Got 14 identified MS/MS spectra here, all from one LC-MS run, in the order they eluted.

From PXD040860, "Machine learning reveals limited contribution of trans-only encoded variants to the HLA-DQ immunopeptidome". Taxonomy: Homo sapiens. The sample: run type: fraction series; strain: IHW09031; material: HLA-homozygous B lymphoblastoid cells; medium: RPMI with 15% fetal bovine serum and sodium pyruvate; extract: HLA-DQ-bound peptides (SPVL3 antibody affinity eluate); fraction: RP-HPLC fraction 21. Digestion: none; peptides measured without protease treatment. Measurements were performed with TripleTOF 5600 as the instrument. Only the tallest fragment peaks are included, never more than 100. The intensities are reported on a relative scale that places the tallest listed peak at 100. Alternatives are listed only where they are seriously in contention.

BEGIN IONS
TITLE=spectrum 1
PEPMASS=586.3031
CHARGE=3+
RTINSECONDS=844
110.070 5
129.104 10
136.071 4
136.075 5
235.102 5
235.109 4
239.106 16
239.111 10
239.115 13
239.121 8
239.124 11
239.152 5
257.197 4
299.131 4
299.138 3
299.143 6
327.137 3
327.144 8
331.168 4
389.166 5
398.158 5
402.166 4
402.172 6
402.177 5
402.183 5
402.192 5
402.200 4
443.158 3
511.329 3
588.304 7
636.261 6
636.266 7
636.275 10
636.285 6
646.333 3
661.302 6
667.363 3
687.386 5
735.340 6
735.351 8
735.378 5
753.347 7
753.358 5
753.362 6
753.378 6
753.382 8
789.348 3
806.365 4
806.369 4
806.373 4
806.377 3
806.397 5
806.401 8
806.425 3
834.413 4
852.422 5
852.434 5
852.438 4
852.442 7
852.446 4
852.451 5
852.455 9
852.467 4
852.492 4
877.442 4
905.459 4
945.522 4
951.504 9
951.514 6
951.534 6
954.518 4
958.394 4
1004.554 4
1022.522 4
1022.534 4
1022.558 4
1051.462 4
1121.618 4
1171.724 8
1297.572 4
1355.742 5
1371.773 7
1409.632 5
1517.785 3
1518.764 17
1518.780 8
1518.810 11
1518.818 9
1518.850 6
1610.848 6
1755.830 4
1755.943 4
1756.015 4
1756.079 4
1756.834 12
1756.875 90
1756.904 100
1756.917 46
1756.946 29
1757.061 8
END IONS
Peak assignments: 753.378 y6, 852.446 y7, 951.514 y8, 1022.558 y9, 1121.618 y10, 1355.742 y12, 1518.780 y13, 239.115 b2, 402.177 b3, 636.275 b5, 735.351 b6, 806.377 b7, 905.459 b8, 735.378 y6-H2O, 834.413 y7-H2O, 588.304 y11-NH3²⁺, 1756.904 p, 110.070 Imm-H, 136.075 Imm-Y
Assignment: THYYAVAVVKKDTDF, very likely, 90%
Cleavages seen: 7 of 14
Organism: Bos taurus

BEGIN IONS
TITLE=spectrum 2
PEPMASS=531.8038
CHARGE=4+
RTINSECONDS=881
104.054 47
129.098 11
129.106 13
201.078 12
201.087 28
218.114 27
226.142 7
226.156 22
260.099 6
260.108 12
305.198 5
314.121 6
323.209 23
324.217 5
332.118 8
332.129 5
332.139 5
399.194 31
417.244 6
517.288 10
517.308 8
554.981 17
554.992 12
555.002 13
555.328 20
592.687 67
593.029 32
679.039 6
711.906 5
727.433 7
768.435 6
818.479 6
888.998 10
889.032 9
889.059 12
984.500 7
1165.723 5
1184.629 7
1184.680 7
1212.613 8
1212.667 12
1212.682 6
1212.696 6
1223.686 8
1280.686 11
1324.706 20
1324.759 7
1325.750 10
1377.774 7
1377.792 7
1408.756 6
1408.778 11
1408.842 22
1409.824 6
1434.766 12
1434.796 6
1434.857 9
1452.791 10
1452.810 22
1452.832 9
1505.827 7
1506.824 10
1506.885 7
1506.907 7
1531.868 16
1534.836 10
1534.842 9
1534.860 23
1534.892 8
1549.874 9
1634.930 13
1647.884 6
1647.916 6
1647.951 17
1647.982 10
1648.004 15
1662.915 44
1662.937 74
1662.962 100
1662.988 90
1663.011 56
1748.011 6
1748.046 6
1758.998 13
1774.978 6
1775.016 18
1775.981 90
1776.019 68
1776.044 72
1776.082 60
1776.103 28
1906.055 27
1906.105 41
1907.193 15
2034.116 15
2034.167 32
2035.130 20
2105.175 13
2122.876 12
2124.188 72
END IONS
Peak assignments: 218.114 y2, 226.156 b2, 323.209 b3, 324.217 b6²⁺, 1452.810 b13, 1549.874 b14, 1662.962 b15, 554.992 b15³⁺, 1776.044 b16, 592.687 b16³⁺, 2035.130 b18, 201.087 y2-NH3, 332.129 y3-NH3, 305.198 b3-H2O, 1434.796 b13-H2O, 1531.868 b14-H2O, 1758.998 b16-NH3, 1748.046 a16, 2124.188 p, 104.054 Imm-M, 555.328 b15³⁺ 13C, 593.029 b16³⁺ 13C
Assignment: KPPKPVSKMRMATPLLMQA, near certain, 99%
Cleavages seen: 9 of 18
Organism: Homo sapiens

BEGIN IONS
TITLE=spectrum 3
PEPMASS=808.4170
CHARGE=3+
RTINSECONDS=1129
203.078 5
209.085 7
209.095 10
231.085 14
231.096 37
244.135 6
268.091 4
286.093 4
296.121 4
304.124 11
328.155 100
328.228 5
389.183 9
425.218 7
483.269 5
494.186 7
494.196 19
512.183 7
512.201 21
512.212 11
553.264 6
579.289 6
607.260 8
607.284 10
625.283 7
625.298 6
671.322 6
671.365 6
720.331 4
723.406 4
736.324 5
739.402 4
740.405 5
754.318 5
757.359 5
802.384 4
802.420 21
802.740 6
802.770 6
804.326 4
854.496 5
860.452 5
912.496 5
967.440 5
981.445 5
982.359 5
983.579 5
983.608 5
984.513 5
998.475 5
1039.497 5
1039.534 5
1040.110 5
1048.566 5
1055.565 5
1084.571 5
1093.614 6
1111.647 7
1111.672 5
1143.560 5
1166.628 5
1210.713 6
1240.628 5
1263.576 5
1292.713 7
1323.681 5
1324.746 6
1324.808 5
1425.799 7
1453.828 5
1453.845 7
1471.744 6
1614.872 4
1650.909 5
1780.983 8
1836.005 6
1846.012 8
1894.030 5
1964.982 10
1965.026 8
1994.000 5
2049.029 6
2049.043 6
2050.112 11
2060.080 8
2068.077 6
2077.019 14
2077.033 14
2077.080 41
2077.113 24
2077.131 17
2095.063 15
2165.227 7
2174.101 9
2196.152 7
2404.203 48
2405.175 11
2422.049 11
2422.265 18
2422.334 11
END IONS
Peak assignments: 231.096 y2, 328.155 y3, 998.475 y9, 1780.983 y16, 1894.030 y17, 1055.565 y19²⁺, 1425.799 b13, 1048.566 b19²⁺, 981.445 y9-NH3, 1292.713 y12-H2O, 209.095 b2-H2O, 296.121 b3-H2O, 512.201 b5-H2O, 625.283 b6-H2O, 754.318 b7-H2O, 967.440 b9-H2O, 1166.628 b11-H2O, 1650.909 b15-H2O, 1964.982 b18-H2O, 1039.534 b19-H2O²⁺, 802.420 p-H2O³⁺, 802.740 p-NH3³⁺
Assignment: EPSDTIENVKAKIQDKEGIPPD, very likely, 90%
Cleavages seen: 6 of 21

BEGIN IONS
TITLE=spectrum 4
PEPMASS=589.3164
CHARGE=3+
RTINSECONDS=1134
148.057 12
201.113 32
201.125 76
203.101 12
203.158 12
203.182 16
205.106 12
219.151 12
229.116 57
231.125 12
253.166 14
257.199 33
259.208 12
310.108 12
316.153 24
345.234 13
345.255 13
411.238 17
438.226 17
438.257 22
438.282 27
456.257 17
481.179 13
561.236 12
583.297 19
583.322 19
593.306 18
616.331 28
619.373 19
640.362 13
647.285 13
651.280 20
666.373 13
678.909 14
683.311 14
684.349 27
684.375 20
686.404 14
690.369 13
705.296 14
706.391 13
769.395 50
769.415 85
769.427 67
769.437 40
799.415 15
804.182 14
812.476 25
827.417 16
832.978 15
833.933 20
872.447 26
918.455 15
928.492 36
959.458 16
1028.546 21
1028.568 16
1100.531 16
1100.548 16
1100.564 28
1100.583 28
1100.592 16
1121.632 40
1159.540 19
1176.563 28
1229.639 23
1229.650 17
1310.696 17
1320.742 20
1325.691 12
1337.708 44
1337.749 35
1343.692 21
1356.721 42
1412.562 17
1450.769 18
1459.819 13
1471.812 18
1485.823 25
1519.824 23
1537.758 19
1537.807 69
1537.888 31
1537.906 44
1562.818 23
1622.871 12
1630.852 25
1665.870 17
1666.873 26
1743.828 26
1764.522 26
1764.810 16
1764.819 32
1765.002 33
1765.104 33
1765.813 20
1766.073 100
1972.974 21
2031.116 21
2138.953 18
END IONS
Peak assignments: 438.282 y3, 666.373 y5, 1121.632 y9, 1337.708 y11, 1450.769 y12, 1537.807 y13, 769.415 y13²⁺, 1666.873 y14, 833.933 y14²⁺, 229.116 b2, 316.153 b3, 1100.564 b10, 1519.824 y13-H2O, 411.238 b4-H2O, 1310.696 b12-H2O, 201.125 a2, 583.322 p-H2O³⁺, 456.257 internal-DIRA
Assignment: VESITDIRADIDKKY, near certain, 99%
Cleavages seen: 7 of 14
Organism: Homo sapiens

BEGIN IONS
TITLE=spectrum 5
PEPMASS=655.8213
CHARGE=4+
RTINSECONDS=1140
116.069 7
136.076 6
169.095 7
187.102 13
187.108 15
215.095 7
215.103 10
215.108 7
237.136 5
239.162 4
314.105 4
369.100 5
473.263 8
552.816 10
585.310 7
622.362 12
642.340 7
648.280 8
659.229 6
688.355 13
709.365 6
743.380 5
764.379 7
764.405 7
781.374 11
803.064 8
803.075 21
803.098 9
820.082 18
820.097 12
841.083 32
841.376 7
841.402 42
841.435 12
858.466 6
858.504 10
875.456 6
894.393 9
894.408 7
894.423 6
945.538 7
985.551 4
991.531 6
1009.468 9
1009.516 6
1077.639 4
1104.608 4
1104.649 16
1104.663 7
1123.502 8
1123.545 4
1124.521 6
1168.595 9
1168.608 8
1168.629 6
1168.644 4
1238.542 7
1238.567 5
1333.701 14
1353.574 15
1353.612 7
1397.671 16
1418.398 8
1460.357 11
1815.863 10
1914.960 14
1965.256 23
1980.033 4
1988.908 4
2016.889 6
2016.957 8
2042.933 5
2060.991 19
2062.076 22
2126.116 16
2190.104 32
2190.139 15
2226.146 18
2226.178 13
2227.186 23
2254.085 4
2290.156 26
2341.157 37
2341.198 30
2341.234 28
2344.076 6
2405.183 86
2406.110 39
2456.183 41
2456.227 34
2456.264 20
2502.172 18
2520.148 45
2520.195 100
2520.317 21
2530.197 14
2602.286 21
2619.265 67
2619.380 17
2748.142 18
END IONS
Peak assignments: 116.069 y1, 187.108 y2, 1168.629 y11, 642.340 y12²⁺, 1397.671 y13, 1815.863 y16, 1914.960 y17, 2062.076 y18, 2190.104 y19, 764.379 y20³⁺, 2406.110 y21, 841.083 y22³⁺, 215.103 b2, 841.376 b15²⁺, 169.095 y2-H2O, 622.362 y6-CH4SO, 1009.516 y9-NH3, 1333.701 y13-CH4SO, 2126.116 y19-CH4SO
Assignment: VDDTQFVRFDNDAASPRM(ox)VPRAP, near certain, 99%
Cleavages seen: 13 of 22
Organism: Homo sapiens

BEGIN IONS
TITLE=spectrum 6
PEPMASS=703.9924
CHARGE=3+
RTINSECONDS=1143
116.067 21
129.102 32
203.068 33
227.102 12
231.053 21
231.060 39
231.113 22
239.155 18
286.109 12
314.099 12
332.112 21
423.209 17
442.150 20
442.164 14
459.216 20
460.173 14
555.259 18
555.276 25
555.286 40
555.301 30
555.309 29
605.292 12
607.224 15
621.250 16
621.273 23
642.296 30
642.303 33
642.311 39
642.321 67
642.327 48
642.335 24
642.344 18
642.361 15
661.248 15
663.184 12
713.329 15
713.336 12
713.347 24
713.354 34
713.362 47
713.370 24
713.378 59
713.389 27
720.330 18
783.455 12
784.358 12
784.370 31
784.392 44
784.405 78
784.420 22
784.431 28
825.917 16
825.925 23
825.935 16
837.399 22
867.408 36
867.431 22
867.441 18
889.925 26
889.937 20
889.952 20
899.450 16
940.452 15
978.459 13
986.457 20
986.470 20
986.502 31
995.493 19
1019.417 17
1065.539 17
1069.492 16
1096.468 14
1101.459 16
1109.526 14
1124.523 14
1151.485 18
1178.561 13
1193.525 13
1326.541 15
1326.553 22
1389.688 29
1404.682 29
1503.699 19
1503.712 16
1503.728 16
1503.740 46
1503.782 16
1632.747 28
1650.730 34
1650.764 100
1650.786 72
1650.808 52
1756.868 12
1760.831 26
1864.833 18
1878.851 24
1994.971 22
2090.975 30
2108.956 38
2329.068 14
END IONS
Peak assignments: 116.067 y1, 555.286 y5, 642.321 y6, 713.354 y7, 784.392 y8, 986.457 y10, 1101.459 y11, 1404.682 y13, 1503.712 y14, 1650.786 y15, 825.917 y15²⁺, 889.925 y16²⁺, 940.452 y17²⁺, 1994.971 y18, 231.060 b2, 332.112 b3, 460.173 b4, 607.224 b5, 1124.523 b9, 1326.553 b11, 227.102 y2-H2O, 1632.747 y15-H2O, 1760.831 y16-H2O, 314.099 b3-H2O, 442.150 b4-H2O, 1193.525 b10-H2O, 203.068 a2
Assignment: DDTQFVRFDSDAASPRGEP, near certain, 99%
Cleavages seen: 13 of 18
Organism: Homo sapiens

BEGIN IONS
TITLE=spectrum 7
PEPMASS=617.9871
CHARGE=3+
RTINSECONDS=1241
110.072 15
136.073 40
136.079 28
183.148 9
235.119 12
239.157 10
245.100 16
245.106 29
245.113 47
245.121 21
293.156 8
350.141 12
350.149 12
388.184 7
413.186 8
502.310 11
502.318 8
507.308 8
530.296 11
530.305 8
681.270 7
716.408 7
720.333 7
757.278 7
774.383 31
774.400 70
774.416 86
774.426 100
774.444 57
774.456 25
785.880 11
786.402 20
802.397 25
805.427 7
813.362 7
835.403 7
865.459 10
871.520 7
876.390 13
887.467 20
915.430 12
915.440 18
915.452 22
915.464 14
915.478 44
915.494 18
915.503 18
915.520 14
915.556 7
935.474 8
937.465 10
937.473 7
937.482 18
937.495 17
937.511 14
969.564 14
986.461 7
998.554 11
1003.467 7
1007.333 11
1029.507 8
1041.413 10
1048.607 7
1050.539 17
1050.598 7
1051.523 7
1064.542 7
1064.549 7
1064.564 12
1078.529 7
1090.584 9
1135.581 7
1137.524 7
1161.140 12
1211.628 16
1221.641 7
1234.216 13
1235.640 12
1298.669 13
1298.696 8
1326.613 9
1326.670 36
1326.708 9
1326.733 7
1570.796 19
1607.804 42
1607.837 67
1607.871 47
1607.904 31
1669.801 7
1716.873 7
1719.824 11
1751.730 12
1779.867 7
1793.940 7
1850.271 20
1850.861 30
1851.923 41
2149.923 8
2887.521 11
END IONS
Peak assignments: 245.113 y2, 774.416 y6, 937.482 y7, 1050.539 y8, 1221.641 y10, 1570.796 y13, 785.880 y13²⁺, 802.397 b8, 915.464 b9, 1078.529 b10, 1607.837 b14, 774.383 a8, 887.467 a9, 1851.923 p, 350.149 internal-PHD, 530.305 internal-LYPR, 110.072 Imm-H, 136.073 Imm-Y
Assignment: APIPHDGNLYPRLYPE, very likely, 90%
Cleavages seen: 6 of 15
Organism: Homo sapiens

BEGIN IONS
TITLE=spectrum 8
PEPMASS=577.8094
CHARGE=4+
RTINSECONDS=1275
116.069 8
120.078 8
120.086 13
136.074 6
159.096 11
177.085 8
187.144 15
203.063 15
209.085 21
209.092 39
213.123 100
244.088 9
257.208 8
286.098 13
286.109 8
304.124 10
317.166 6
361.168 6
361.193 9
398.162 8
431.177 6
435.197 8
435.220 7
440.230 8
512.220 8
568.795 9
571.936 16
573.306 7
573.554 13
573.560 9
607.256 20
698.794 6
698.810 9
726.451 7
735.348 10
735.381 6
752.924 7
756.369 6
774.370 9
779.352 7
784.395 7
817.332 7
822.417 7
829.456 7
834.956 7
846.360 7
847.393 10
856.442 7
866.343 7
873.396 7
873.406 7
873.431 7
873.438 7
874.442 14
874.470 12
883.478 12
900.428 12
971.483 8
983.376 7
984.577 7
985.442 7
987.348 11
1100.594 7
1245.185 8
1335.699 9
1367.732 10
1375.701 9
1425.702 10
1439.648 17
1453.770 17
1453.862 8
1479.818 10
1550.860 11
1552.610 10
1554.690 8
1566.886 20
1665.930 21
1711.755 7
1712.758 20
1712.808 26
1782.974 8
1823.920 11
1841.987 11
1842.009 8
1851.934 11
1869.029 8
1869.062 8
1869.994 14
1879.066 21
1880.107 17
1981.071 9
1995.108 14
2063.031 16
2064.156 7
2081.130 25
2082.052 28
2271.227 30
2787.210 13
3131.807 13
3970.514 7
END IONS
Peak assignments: 116.069 y1, 213.123 y2, 883.478 y8, 1665.930 y15, 1880.107 y17, 1995.108 y18, 2082.052 y19, 985.442 b9, 1425.702 b13, 834.956 b15²⁺, 2064.156 y19-H2O, 209.092 b2-H2O, 573.306 p-H2O⁴⁺, 573.554 p-NH3⁴⁺, 573.560 p-H2O⁴⁺ 13C
Assignment: EPSDTIENVKAKIQDKEGIPP, very likely, 90%
Cleavages seen: 9 of 20

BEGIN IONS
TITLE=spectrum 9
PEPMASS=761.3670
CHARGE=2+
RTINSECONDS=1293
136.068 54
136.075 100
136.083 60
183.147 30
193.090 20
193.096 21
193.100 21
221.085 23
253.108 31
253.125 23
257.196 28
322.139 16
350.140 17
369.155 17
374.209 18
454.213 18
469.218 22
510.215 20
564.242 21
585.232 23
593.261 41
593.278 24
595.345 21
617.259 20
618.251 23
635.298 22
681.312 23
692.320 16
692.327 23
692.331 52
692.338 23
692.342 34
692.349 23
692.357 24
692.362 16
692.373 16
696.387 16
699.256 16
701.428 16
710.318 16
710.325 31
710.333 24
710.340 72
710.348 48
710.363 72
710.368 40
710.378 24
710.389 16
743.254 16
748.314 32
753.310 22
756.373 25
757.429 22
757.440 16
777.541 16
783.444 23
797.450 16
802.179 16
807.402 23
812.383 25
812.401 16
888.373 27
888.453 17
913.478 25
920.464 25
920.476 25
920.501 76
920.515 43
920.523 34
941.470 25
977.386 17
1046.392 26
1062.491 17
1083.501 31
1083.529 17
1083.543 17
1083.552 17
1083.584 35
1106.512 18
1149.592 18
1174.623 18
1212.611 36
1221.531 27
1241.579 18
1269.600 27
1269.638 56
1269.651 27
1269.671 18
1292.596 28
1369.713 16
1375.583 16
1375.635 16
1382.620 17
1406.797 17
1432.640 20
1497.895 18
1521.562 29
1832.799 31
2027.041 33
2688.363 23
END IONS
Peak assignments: 253.125 y2, 812.383 y7, 1149.592 y10, 510.215 b5, 710.348 b7, 807.402 b8, 920.476 b9, 1083.543 b10, 1212.611 b11, 1269.600 b12, 635.298 b12²⁺, 1432.640 b13, 593.261 b6-H2O, 692.338 b7-H2O, 136.075 Imm-Y
Assignment: DGVTHTVPIYEGYA, near certain, 99%
Cleavages seen: 9 of 13

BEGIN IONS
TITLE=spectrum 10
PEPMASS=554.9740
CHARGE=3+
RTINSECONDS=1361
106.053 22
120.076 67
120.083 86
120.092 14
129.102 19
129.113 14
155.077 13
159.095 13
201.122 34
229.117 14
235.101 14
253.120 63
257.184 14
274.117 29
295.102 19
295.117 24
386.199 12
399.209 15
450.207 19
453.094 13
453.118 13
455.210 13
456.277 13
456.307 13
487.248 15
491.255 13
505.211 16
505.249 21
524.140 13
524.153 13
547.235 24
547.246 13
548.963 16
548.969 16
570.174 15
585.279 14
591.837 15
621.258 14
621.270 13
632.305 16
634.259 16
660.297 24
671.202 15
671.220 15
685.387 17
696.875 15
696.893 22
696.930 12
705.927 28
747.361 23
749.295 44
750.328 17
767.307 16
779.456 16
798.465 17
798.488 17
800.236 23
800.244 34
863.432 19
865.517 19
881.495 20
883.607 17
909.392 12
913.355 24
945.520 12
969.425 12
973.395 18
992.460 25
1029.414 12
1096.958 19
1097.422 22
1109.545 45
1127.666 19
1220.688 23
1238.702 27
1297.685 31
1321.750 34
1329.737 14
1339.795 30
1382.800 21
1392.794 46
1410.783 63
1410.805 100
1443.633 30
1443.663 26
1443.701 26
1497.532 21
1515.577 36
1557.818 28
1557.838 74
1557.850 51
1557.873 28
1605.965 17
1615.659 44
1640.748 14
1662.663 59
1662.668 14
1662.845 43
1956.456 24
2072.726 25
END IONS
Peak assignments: 106.053 y1, 253.120 y2, 229.117 b2, 456.277 b4, 798.465 b7, 1238.702 b11, 1339.795 b12, 1410.805 b13, 705.927 b13²⁺, 1557.873 b14, 779.456 b14²⁺, 235.101 y2-H2O, 1220.688 b11-H2O, 1321.750 b12-H2O, 1392.794 b13-H2O, 696.893 b13-H2O²⁺, 201.122 a2, 1382.800 a13, 548.969 p-H2O³⁺, 120.083 Imm-F
Assignment: DLKVDKVIQAQTAFS, very likely, 95%
Cleavages seen: 7 of 14
Organism: Homo sapiens

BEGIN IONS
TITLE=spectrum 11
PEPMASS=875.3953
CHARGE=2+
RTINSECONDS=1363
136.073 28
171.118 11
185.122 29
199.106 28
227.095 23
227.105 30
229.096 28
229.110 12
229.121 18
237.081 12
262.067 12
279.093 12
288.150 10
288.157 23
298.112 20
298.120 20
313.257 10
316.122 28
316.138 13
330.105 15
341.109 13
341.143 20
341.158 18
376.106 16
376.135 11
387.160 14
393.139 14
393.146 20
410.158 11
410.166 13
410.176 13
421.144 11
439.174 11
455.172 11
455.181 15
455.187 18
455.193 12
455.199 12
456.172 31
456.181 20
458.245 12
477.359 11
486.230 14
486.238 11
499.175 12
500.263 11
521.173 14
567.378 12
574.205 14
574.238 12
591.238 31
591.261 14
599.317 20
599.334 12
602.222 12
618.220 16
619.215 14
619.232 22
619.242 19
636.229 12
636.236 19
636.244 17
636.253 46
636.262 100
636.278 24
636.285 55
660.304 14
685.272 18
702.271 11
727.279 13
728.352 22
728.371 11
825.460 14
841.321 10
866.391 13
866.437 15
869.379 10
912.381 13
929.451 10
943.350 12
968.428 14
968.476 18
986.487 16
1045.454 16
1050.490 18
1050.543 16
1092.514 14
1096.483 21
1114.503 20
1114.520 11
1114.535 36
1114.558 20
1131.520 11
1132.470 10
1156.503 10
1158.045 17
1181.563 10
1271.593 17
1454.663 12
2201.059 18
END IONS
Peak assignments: 410.166 y3, 636.262 y5, 185.122 b2, 599.317 b5, 728.352 b6, 929.451 b8, 986.487 b9, 1114.520 b10, 1454.663 b13, 279.093 y2-NH3, 393.139 y3-NH3, 619.232 y5-NH3, 912.381 b8-NH3, 968.428 b9-H2O, 1096.483 b10-H2O, 866.391 p-H2O²⁺, 341.143 internal-PEN, 387.160 internal-SNGQ, 455.187 internal-PENN, 486.238 internal-AVEW, 136.073 Imm-Y
Assignment: IAVEWESNGQPENNY, near certain, 99%
Cleavages seen: 8 of 14

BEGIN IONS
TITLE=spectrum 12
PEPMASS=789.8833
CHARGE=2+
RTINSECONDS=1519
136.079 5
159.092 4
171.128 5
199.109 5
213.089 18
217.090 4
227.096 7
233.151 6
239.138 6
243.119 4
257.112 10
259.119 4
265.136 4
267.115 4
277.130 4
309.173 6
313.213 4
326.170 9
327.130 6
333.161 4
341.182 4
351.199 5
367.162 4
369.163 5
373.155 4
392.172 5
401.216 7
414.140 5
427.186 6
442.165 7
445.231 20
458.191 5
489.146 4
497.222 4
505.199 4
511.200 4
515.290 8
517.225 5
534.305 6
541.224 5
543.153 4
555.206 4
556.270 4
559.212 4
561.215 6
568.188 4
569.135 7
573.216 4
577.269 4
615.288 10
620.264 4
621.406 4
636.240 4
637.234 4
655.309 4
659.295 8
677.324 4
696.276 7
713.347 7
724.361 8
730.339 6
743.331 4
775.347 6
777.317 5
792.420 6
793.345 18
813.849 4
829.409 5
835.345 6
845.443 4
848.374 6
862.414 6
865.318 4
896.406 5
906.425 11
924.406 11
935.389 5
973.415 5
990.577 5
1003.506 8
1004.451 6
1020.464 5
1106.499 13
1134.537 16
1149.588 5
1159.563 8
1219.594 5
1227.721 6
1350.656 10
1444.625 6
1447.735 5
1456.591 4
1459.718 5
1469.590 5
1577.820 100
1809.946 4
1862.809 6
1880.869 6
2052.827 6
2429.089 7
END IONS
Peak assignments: 233.151 y2, 445.231 y4, 792.420 y7, 1350.656 y12, 1447.735 y13, 724.361 y13²⁺, 458.191 b4, 573.216 b5, 924.406 b8, 1134.537 b10, 1459.718 b13, 730.339 b13²⁺, 555.206 b5-H2O, 1004.451 b9-NH3, 896.406 a8
Assignment: MPNDDITHPIPDLT, near certain, 99%
Cleavages seen: 9 of 13

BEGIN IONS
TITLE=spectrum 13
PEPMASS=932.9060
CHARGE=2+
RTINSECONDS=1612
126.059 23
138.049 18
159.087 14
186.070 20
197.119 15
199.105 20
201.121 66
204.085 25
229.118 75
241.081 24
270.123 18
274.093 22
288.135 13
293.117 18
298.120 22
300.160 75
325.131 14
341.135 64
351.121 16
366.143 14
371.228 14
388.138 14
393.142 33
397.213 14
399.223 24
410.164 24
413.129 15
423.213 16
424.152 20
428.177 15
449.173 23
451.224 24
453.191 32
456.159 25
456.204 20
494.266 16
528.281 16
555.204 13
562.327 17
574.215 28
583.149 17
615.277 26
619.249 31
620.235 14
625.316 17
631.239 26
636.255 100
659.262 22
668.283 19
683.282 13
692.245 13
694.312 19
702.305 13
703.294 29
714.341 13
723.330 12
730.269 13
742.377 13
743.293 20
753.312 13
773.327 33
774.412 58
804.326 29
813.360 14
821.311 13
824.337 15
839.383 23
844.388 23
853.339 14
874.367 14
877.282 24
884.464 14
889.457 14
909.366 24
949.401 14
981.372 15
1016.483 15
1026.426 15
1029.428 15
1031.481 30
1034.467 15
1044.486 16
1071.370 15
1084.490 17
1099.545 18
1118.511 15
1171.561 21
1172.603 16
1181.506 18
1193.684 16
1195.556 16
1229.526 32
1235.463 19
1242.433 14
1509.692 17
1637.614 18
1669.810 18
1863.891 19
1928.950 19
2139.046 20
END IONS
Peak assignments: 410.164 y3, 636.255 y5, 821.311 y7, 229.118 b2, 300.160 b3, 399.223 b4, 528.281 b5, 714.341 b6, 1044.486 b9, 1229.526 b11, 393.142 y3-NH3, 619.249 y5-NH3, 804.326 y7-NH3, 1026.426 b9-H2O, 1084.490 b10-NH3, 201.121 a2, 371.228 a4, 388.138 internal-ESNG
Assignment: DIAVEWESNGQPENNY, near certain, 99%
Cleavages seen: 8 of 15

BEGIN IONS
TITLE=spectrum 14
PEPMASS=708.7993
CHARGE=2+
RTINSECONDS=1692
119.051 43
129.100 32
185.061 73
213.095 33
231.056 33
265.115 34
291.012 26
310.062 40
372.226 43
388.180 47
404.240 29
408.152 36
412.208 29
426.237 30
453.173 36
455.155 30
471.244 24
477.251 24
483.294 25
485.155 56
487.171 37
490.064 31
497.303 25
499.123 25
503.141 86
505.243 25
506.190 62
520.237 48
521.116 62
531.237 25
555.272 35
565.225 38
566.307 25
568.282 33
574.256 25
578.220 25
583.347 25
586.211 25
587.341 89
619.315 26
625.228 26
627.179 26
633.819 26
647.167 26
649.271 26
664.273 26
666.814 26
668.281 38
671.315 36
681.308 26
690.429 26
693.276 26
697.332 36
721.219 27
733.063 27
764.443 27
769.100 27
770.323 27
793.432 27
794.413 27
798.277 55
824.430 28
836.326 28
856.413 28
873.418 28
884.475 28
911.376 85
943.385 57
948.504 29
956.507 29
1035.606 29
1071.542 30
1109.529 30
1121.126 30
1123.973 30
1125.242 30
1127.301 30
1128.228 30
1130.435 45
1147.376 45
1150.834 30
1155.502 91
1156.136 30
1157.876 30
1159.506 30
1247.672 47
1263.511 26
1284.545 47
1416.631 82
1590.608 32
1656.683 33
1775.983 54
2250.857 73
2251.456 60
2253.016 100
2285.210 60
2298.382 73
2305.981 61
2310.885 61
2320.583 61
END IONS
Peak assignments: 619.315 y6, 956.507 y9, 1071.542 y10, 231.056 b2, 798.277 b7, 911.376 b8, 1155.502 b10, 1284.545 b11
Assignment: DDDDTVHLPFEGG, very likely, 90%
Cleavages seen: 7 of 12
Organism: Homo sapiens